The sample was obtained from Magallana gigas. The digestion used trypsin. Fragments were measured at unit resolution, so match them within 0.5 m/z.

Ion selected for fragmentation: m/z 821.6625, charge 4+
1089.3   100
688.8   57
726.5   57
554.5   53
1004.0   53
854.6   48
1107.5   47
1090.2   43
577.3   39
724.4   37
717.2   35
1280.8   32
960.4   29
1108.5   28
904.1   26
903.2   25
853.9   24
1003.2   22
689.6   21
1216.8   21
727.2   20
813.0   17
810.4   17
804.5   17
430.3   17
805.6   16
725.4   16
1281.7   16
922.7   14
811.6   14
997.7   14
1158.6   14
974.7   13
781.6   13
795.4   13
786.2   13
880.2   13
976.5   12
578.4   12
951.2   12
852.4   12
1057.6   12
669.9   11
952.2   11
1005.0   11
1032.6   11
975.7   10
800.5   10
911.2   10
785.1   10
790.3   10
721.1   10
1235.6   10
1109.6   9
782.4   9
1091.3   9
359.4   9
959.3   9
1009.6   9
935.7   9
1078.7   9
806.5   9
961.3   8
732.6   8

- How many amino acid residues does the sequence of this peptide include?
  It has 29 residues.

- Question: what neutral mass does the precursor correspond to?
  It is 3282.621 Da, since (m/z − 1.00728) × 4 gives that value.

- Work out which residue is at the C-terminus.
  That is arginine (R).

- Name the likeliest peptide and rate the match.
  LYELESLKKEDDTAAYHGLPSAQFFASPR
Confidence: 0.99

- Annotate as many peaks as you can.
  y3: 359.4
y4: 430.3
y5: 577.3
y6: 724.4
y7: 852.4
y10: 1107.5
y10^2: 554.5
y17^2: 911.2
y22^3: 813.0
y25^3: 922.7
b8: 976.5
b12^2: 732.6
b15^2: 853.9
b16^2: 935.7
b17^2: 1004.0
b17^3: 669.9
b18^2: 1032.6
b18^3: 688.8
b19^2: 1089.3
b19^3: 726.5
b22^2: 1216.8
b23^2: 1280.8
b6-H2O: 717.2
y5+i: 578.4
y6+i: 725.4
y10+i: 1108.5

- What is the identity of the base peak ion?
  At m/z 1089.3: b19^2, corresponding to the first 19 residues (LYELESLKKEDDTAAYHGL), charge 2+.

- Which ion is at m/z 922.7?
  The ion y25^3 gives the peak at m/z 922.7; it corresponds to the last 25 residues (ESLKKEDDTAAYHGLPSAQFFASPR), charge 3+.